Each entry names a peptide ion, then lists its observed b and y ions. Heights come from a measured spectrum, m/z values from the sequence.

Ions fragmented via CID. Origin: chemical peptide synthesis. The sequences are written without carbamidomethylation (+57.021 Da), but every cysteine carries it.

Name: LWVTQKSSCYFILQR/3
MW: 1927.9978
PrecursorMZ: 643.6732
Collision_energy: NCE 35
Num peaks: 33
265.176 1 y4^2
300.171 18 b2
303.178 4 y2
378.724 1 b6^2
399.239 6 b3
416.262 9 y3
420.242 1 y6^2
422.240 2 b7^2
500.258 6 y7^2
500.287 6 b4
529.346 18 y4
545.771 3 b9^2
587.290 8 y9^2
627.303 16 b10^2
628.345 11 b5
676.414 13 y5
700.837 5 b11^2
715.366 10 y11^2
756.440 3 b6
757.379 10 b12^2
765.890 39 y12^2
815.424 100 y13^2
839.477 8 y6
843.472 9 b7
877.950 4 b14^2
908.464 2 y14^2
930.504 3 b8
999.508 1 y7
1086.540 1 y8
1090.535 1 b9
1173.572 1 y9
1253.598 1 b10
1400.667 1 b11

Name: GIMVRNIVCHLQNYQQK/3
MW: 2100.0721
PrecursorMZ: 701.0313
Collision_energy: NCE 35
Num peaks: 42
202.119 1 y3^2
275.171 6 y2
279.165 1 b5^2
302.153 2 b3
336.187 1 b6^2
392.729 3 b7^2
401.222 4 b4
403.230 3 y3
442.263 4 b8^2
461.243 3 y7^2
522.278 6 b9^2
529.773 11 y8^2
557.323 9 b5
566.293 11 y4
590.808 68 b10^2
609.788 16 y9^2
647.350 58 b11^2
659.322 11 y10^2
671.366 16 b6
680.336 33 y5
711.379 22 b12^2
768.400 54 b13^2
784.450 19 b7
808.395 57 y6
849.932 52 b14^2
850.936 17 y13^2
883.518 42 b8
900.470 17 y14^2
913.961 100 b15^2
921.479 49 y7
965.991 28 y15^2
977.991 67 b16^2
1022.533 1 y16^2
1043.549 35 b9
1058.538 19 y8
1180.608 9 b10
1218.568 11 y9
1293.692 5 b11
1317.637 1 y10
1421.750 1 b12
1535.793 1 b13
1698.857 1 b14

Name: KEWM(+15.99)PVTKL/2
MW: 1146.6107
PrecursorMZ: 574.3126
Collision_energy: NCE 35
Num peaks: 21
258.145 7 b2
260.197 25 y2
279.186 1 y5^2
296.133 1 b4^2
352.704 1 y6^2
361.245 30 y3
394.194 1 b6^2
444.224 19 b3
444.718 19 b7^2
460.313 3 y4
508.765 9 b8^2
510.265 5 y8^2
557.366 100 y5
591.260 26 b4
688.312 2 b5
704.401 13 y6
787.381 76 b6
888.428 82 b7
890.480 49 y7
1016.523 12 b8
1019.523 65 y8

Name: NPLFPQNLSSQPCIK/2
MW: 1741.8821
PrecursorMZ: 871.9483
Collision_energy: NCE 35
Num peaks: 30
260.197 1 y2
325.187 9 b3
410.205 1 y7^2
420.228 1 y3
466.747 1 y8^2
472.255 15 b4
517.280 19 y4
569.308 1 b5
636.324 8 y11^2
645.339 2 y5
697.367 1 b6
709.858 11 y12^2
732.371 4 y6
766.401 4 y13^2
811.410 1 b7
814.927 14 y14^2
819.403 9 y7
924.494 3 b8
932.487 3 y8
1011.526 2 b9
1046.530 3 y9
1098.558 1 b10
1174.589 2 y10
1226.616 12 b11
1271.641 100 y11
1323.669 1 b12
1418.710 18 y12
1483.700 1 b13
1531.794 1 y13
1596.784 1 b14

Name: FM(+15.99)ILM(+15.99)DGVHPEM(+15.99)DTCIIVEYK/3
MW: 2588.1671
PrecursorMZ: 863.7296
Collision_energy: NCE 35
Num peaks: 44
269.647 2 y4^2
295.111 80 b2
310.176 20 y2
326.189 2 y5^2
408.195 65 b3
439.219 12 y3
513.270 3 y8^2
521.279 27 b4
538.287 69 y4
538.749 69 b9^2
570.784 2 y9^2
587.275 6 b10^2
651.371 19 y5
651.797 19 b11^2
668.315 13 b5
764.455 17 y6
782.828 51 b13^2
783.342 49 b6
825.879 100 y13^2
840.363 14 b7
875.413 19 y14^2
913.367 16 b15^2
924.486 23 y7
939.431 20 b8
961.437 95 y16^2
969.909 12 b16^2
1025.534 24 y8
1026.451 73 b17^2
1075.985 7 b18^2
1076.490 43 b9
1140.506 24 b19^2
1140.561 24 y9
1173.543 4 b10
1222.038 16 b20^2
1287.596 4 y10
1302.586 4 b11
1416.639 3 y11
1449.621 4 b12
1513.691 25 y12
1564.648 1 b13
1650.750 6 y13
1665.696 1 b14
1825.726 1 b15
1938.810 1 b16

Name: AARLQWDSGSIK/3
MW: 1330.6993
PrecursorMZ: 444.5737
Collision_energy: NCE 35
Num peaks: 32
143.081 5 b2
147.113 3 y1
150.095 1 b3^2
174.118 1 y3^2
206.637 1 b4^2
246.145 6 y5^2
260.197 2 y2
270.666 58 b5^2
299.183 11 b3
303.658 9 y6^2
347.229 4 y3
363.706 68 b6^2
396.698 42 y7^2
404.250 26 y4
412.267 28 b4
421.219 71 b7^2
460.727 1 y8^2
464.735 15 b8^2
491.282 100 y5
493.246 3 b9^2
517.269 4 y9^2
536.762 2 b10^2
540.325 74 b5
595.320 60 y10^2
606.309 93 y6
630.838 14 y11^2
726.405 7 b6
792.389 56 y7
841.432 2 b7
920.447 1 y8
928.464 1 b8
1072.517 1 b10

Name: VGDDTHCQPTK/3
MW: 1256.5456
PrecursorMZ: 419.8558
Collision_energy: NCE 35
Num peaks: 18
147.113 1 y1
157.097 3 b2
173.110 1 y3^2
237.140 1 y4^2
248.160 1 y2
272.124 1 b3
317.155 1 y5^2
345.213 2 y3
387.151 2 b4
457.177 1 b8^2
473.272 1 y4
493.722 1 y8^2
505.703 1 b9^2
551.235 35 y9^2
556.227 1 b10^2
579.746 100 y10^2
770.361 1 y6
913.347 1 b8

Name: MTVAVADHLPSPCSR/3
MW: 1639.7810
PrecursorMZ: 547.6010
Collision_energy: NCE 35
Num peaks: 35
175.119 4 y1
233.095 12 b2
260.121 4 y4^2
262.151 1 y2
332.164 3 b3
352.163 10 y6^2
403.201 9 b4
408.705 3 y7^2
413.200 6 b8^2
422.182 2 y3
469.742 8 b9^2
477.235 6 y8^2
502.269 12 b5
518.268 9 b10^2
519.234 17 y4
534.748 11 y9^2
570.267 19 y10^2
573.307 3 b6
606.266 7 y5
610.311 4 b12^2
619.801 38 y11^2
655.320 67 y12^2
688.333 3 b7
690.326 7 b13^2
703.319 28 y6
704.854 100 y13^2
733.842 3 b14^2
755.378 32 y14^2
816.403 2 y7
825.392 8 b8
938.476 6 b9
953.462 1 y8
1068.489 1 y9
1122.561 1 b11
1309.632 1 y12

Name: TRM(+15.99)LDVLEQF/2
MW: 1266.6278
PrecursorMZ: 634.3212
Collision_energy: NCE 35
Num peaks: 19
258.156 8 b2
294.145 22 y2
317.155 1 b5^2
366.689 1 b6^2
405.191 11 b3
423.187 18 y3
423.231 18 b7^2
487.752 47 b8^2
518.276 10 b4
536.271 22 y4
551.782 100 b9^2
583.797 1 y9^2
732.371 50 b6
750.367 3 y6
845.455 66 b7
863.451 1 y7
974.498 57 b8
1010.486 2 y8
1102.556 6 b9